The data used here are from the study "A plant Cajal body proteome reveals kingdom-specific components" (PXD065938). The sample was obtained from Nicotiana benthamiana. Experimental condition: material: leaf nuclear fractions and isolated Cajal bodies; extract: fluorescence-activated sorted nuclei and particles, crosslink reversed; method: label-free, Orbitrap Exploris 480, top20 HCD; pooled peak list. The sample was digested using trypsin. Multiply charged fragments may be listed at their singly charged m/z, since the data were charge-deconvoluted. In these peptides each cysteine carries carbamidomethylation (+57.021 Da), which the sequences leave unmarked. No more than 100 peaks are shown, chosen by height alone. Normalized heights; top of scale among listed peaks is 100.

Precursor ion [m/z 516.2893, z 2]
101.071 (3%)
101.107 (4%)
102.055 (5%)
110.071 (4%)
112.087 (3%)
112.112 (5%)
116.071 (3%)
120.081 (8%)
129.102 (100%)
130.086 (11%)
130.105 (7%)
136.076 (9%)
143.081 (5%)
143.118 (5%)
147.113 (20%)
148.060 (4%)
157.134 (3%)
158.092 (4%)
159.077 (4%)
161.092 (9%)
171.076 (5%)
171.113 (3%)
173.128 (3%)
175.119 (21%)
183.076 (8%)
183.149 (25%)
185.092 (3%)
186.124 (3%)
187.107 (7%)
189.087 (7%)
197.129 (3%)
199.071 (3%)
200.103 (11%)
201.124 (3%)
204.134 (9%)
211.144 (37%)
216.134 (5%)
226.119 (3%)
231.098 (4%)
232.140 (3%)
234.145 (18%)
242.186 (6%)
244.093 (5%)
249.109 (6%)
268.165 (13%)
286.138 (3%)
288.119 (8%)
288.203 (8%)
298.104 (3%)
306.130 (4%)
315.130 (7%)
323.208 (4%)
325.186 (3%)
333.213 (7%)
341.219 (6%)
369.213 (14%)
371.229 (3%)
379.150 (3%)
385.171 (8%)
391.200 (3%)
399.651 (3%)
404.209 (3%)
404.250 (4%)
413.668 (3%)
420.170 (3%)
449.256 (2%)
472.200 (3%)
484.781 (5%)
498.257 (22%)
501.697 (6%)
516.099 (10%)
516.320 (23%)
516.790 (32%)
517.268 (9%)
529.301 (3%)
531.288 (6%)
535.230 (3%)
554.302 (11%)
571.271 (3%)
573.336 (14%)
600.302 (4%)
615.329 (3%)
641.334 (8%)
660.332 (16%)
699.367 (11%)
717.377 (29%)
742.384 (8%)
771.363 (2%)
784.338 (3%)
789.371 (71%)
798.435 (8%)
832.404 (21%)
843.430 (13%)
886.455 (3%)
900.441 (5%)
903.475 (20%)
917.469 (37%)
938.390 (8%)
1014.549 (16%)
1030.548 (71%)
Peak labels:
ion	m/z
a1	101.11
immonium E	102.06
y1-H2O	129.10
y1-NH3	130.09
y1-H2O isotope	130.11
y1	147.11
y2-H2O	216.13
b2-NH3	226.12
y2	234.15
y3	333.21
b5	600.30
b6	699.37
b7	798.44
y8-NH3	886.46
y8	903.48
Match: KNEDLVVSK
Match probability: 0.90
Next best: none
Modifications: none
Precursor error: -1.8 ppm
Residues the ladder does not order: N2-L5